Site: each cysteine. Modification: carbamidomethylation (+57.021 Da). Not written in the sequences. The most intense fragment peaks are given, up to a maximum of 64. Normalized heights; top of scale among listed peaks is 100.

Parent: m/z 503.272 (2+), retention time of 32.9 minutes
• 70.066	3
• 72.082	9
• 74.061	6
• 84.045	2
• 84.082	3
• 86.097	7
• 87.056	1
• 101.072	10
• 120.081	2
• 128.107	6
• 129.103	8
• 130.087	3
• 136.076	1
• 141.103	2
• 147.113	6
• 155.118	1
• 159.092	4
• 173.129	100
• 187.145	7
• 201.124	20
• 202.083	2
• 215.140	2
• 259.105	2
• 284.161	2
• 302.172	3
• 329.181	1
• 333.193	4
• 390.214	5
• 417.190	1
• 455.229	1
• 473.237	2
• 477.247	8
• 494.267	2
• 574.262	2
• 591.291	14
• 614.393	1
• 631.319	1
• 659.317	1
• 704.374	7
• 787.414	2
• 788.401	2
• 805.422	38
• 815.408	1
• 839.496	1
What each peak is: 147.113 is y1 | 333.193 is y2 | 390.214 is y3 | 477.247 is y4 | 591.291 is y5 | 704.374 is y6 | 805.422 is y7 | 201.124 is b2 | 302.172 is b3 | 129.103 is y1-H2O | 130.087 is y1-NH3 | 574.262 is y5-NH3 | 787.414 is y7-H2O | 788.401 is y7-NH3 | 284.161 is b3-H2O | 74.061 is a1 | 173.129 is a2 | 494.267 is parent-H2O^2 | 187.145 is int TL-CO | 202.083 is int NS | 215.140 is int TL | 259.105 is int NSG | 329.181 is int TLN | 72.082 is imm(V) | 84.082 is imm(K-NH3) | 86.097 is imm(L/I) | 87.056 is imm(N) | 159.092 is imm(W)
Proposed peptide: TVTLNSGWK
How sure: near certain, 99%
PTMs: none
Chemical formula: C45H72N12O14
Calculated monoisotopic mass: 1004.5291 Da
Matched intensity: 88%
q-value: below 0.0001
Source protein: NADP-dependent oxidoreductase domain-containing protein (FUG_LOCUS416613, A0A4U9FBU3)
Location: 6-14
Measured neutral mass: 1004.529 Da
Order not shown by the fragments: T1-V2

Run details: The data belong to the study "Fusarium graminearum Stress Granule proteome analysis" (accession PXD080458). The biological material was derived from Fusarium graminearum. Sample details: extract: stress granule-enriched fraction. Protease: trypsin. Instrument: Q Exactive.